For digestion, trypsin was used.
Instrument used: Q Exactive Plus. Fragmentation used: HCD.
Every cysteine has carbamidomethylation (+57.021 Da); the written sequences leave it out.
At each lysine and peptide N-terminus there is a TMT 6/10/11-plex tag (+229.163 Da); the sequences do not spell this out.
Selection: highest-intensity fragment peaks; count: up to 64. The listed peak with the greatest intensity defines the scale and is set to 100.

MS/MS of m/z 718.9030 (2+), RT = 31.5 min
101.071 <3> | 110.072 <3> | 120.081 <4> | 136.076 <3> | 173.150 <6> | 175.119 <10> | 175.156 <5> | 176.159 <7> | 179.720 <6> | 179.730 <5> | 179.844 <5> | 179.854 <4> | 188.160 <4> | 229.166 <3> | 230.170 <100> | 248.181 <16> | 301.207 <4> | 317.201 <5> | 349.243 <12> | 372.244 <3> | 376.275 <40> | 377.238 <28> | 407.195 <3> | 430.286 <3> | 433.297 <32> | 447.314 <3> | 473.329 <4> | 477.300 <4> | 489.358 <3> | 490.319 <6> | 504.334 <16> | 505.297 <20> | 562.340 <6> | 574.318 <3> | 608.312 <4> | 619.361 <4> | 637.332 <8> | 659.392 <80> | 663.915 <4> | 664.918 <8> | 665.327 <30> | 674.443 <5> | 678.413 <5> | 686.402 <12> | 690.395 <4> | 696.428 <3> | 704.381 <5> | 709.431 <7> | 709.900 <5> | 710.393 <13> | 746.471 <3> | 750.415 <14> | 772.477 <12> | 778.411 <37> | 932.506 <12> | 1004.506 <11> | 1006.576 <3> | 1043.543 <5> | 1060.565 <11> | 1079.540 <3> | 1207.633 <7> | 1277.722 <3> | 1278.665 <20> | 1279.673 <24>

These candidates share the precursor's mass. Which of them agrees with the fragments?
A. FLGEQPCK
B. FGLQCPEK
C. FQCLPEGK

Option C: FQCLPEGK. The matched b and y ions number 4 for A, 3 for B and 12 for C.

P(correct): 0.99
Ion assignments: immonium Q (101.071), immonium F (120.081), cleaved tag (230.170), a1 (349.243), y1 (376.275), b1 (377.238), y2 (433.297), a2 (477.300), b2 (505.297), y3 (562.340), a3 (637.332), y4 (659.392), b3 (665.327), p-H2O++ (709.900), p-NH3++ (710.393), a4 (750.415), y5 (772.477), b4 (778.411), y6 (932.506), b6 (1004.506), y7-NH3 (1043.543), y7 (1060.565)